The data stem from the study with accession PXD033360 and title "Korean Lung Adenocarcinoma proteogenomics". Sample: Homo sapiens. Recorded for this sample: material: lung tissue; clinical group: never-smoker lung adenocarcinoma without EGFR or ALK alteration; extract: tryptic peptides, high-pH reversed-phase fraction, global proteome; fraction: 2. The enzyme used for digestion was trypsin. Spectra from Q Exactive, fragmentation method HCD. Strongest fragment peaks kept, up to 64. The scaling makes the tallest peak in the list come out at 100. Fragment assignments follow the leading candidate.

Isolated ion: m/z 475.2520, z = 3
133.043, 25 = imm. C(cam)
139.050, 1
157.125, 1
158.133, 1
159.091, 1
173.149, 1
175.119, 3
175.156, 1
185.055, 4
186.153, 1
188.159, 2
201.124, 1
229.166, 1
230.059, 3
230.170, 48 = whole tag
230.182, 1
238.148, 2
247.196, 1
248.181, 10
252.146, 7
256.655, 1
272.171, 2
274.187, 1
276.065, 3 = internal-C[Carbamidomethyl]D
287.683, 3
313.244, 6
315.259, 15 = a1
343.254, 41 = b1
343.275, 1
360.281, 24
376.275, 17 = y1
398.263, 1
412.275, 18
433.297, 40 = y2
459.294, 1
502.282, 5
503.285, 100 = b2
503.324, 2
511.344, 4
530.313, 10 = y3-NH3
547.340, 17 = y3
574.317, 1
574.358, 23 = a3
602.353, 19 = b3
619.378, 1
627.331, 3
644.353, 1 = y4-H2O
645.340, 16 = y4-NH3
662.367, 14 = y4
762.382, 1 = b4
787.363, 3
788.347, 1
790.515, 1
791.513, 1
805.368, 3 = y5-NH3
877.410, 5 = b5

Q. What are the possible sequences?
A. [TMT6plex]-IC[Carbamidomethyl]VC[Carbamidomethyl]DNGK[TMT6plex] - 99%